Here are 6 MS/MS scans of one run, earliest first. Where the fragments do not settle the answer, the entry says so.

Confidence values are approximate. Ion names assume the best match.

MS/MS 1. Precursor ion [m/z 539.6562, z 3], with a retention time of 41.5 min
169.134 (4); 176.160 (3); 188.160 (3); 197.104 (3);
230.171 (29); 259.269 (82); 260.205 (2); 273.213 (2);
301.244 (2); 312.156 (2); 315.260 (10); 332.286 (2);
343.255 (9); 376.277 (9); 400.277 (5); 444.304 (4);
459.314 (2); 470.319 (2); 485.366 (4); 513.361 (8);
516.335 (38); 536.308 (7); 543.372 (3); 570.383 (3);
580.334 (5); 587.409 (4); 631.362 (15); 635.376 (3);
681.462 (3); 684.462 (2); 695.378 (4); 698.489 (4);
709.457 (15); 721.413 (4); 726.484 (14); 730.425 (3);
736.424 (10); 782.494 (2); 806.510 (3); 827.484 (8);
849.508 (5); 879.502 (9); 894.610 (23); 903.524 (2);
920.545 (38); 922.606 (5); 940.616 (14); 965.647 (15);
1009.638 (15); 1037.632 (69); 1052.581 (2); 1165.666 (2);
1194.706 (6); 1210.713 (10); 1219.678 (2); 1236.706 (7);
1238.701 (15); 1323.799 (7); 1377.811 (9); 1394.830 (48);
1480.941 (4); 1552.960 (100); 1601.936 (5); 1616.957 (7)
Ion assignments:
- 376.277: y1
- 580.334: y3
- 343.255: b1
- 400.277: b2
- 513.361: b3
- 570.383: b4
- 726.484: b5
- 922.606: b7
- 1037.632: b8
- 459.314: y2-CH4SO
- 516.335: y3-CH4SO
- 631.362: y4-CH4SO
- 827.484: y6-CH4SO
- 1210.713: y10-CH4SO
- 709.457: b5-NH3
- 806.510: b6-NH3
- 315.260: a1
- 485.366: a3
- 698.489: a5
- 894.610: a7
- 1009.638: a8
- 1616.957: parent
- 312.156: PVN(deam) internal
- 230.171: tag ion
Candidates, best first:
  (tmt)-IGIGRPVN(deam)GM(ox)K(tmt) (high, 99%)
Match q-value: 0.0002
Source protein: Peptidyl-tRNA hydrolase (pth, P37470)
Location: 131-141
Protein's organism: Bacillus subtilis
Order not fixed by the main ion series: P6-V7, G9-M10

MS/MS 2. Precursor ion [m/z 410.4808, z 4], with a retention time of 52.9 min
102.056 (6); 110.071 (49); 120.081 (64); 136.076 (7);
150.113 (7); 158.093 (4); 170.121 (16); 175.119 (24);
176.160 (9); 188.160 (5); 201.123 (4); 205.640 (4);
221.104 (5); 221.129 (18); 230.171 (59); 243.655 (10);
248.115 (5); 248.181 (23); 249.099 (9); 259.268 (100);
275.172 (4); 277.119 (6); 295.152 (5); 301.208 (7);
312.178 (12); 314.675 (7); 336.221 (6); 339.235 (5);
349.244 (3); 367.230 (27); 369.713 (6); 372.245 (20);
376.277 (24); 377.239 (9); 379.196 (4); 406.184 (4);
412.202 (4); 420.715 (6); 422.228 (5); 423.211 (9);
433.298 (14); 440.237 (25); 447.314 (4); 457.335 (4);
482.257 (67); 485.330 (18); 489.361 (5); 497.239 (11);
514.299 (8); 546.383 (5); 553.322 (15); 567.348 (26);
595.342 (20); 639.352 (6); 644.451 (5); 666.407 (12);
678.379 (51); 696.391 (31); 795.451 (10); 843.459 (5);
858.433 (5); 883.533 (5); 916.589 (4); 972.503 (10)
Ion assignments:
- 175.119: y1
- 312.178: y2
- 440.237: y3
- 553.322: y4
- 666.407: y5
- 795.451: y6
- 367.230: b1
- 482.257: b2
- 595.342: b3
- 696.391: b4
- 843.459: b5
- 422.228: b5²⁺
- 972.503: b6
- 158.093: y1-NH3
- 295.152: y2-NH3
- 423.211: y3-NH3
- 678.379: b4-H2O
- 339.235: a1
- 567.348: a3
- 277.119: FE internal
- 102.056: immonium E
- 110.071: immonium H
- 120.081: immonium F
- 230.171: tag ion
Candidates, best first:
  (tmt)-HDITFELIQHR with an M+1 precursor (high, 99%)
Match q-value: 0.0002
Source protein: Spore photoproduct lyase (splB, P37956)
Location: 264-274
Protein's organism: Bacillus subtilis
Order not fixed by the main ion series: none

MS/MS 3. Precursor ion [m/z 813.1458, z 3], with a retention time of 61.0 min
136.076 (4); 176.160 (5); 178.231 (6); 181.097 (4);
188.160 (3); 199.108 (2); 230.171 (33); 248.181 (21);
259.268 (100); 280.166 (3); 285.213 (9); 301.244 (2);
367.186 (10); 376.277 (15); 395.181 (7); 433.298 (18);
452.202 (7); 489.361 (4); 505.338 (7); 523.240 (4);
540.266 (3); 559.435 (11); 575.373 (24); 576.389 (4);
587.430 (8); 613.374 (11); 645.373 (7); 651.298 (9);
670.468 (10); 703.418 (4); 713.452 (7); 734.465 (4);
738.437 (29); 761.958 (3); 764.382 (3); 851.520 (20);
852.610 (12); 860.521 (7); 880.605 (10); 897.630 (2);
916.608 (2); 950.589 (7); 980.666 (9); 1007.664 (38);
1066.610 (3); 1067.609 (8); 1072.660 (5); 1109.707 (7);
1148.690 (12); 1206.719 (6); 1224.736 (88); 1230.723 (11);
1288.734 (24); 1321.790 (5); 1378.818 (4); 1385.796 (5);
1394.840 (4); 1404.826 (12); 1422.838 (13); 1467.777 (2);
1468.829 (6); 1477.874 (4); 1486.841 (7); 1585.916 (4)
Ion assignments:
- 376.277: y1
- 433.298: y2
- 575.373: y4
- 738.437: y5
- 851.520: y6
- 950.589: y7
- 1148.690: y9
- 587.430: b1
- 734.465: b2
- 1072.660: b5
- 1288.734: b7
- 1385.796: b8
- 1486.841: b9
- 1585.916: b10
- 670.468: b2-CH4SO
- 880.605: b4-CH4SO
- 1109.707: b6-CH4SO
- 1224.736: b7-CH4SO
- 1321.790: b8-CH4SO
- 1422.838: b9-CH4SO
- 1468.829: b9-H2O
- 559.435: a1
- 136.076: immonium Y
- 230.171: tag ion
Candidates, best first:
  (tmt)-K(tmt)M(ox)PLQTDPTVLYAAGK(tmt) with an M+1 precursor (high, 99%)
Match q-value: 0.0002
Source protein: Endolytic murein transglycosylase (mltG, O34758)
Location: 263-278
Protein's organism: Bacillus subtilis
Order not fixed by the main ion series: P3-Q5, T6-D7

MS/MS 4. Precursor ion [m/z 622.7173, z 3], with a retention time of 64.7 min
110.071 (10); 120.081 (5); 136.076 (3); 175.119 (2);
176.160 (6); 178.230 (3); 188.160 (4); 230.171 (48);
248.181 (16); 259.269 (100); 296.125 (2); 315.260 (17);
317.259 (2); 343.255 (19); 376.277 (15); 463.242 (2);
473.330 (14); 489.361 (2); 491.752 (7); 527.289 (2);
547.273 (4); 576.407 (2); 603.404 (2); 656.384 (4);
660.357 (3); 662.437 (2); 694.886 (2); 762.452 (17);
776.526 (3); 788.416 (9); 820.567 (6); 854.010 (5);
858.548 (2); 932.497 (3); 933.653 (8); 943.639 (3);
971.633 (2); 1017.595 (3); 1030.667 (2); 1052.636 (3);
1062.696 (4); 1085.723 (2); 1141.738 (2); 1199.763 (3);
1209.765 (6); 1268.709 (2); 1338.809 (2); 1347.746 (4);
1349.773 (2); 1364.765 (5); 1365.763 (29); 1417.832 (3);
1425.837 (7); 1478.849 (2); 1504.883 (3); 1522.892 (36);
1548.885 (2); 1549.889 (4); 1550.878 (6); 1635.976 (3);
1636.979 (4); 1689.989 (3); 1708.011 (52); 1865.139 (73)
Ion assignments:
- 376.277: y1
- 820.567: y3
- 933.653: y4
- 1062.696: y5
- 1209.765: y6
- 1338.809: y7
- 1425.837: y8
- 1522.892: y9
- 343.255: b1
- 656.384: b4
- 932.497: b6
- 1504.883: y9-H2O
- 315.260: a1
- 1865.139: parent
- 120.081: immonium F
- 230.171: tag ion
Candidates, best first:
  (tmt)-LPSEFELSK(tmt)K(tmt) with an M+1 precursor (high, 99%)
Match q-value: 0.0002
Source protein: Uncharacterized HTH-type transcriptional regulator YmfC (ymfC, O31761)
Location: 33-42
Protein's organism: Bacillus subtilis
Order not fixed by the main ion series: S8-K9

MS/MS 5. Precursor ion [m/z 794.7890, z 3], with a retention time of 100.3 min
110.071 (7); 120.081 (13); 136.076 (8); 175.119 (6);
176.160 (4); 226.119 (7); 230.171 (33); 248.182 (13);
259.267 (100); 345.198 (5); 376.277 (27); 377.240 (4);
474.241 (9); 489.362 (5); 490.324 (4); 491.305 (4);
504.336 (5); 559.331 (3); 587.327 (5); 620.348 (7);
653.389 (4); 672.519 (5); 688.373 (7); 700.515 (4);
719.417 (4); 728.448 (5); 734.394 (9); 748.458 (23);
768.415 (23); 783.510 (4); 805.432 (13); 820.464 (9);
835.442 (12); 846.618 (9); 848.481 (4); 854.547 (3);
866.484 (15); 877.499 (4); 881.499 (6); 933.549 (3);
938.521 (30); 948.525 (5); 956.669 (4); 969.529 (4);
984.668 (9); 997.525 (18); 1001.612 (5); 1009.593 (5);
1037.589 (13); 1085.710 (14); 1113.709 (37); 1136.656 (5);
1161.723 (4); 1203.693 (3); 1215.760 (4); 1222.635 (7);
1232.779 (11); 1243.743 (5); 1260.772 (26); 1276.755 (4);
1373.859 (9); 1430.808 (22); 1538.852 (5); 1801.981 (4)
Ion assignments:
- 376.277: y1
- 491.305: y2
- 620.348: y3
- 719.417: y4
- 820.464: y5
- 933.549: y6
- 969.529: y16²⁺
- 866.484: b6
- 997.525: b7
- 1222.635: b10
- 848.481: b6-H2O
- 1430.808: b12-H2O
- 136.076: immonium Y
- 230.171: tag ion
Candidates, best first:
  (tmt)-TITYTGMPAGILLTVEDK(tmt) with an M+1 precursor (high, 99%)
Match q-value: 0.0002
Source protein: UPF0173 metal-dependent hydrolase YtkL (ytkL, Q795U4)
Location: 119-136
Protein's organism: Bacillus subtilis
Order not fixed by the main ion series: T1-I2, T3-G6, P8-G10

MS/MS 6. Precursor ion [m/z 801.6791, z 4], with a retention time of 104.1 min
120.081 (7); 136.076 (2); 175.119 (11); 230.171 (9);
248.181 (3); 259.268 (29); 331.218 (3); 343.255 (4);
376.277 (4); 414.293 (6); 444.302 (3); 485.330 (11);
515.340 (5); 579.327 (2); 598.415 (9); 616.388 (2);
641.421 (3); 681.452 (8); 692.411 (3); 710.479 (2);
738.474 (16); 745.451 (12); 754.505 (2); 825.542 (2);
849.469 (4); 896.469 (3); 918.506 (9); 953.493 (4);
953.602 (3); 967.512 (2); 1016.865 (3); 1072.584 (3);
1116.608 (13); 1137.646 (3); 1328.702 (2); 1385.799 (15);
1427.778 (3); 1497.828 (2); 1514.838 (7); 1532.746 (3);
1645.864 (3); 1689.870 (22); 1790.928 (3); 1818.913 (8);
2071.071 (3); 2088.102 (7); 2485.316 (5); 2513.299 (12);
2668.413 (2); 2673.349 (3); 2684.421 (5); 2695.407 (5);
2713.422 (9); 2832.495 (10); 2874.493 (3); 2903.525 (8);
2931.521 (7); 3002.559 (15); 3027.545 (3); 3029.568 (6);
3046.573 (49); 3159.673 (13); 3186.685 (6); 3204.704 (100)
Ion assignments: no assignments
Candidates, best first: no reliable match

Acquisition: Origin (species): Bacillus subtilis PY79. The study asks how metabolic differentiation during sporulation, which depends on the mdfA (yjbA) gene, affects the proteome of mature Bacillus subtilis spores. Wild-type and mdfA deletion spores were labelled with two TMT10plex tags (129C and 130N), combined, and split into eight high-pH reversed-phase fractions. Experimental condition: strain: PY79; material: mature spores; extract: high pH reversed-phase peptide fraction; fraction: 6. Digestion protease: trypsin. Spectra were acquired on Orbitrap Fusion.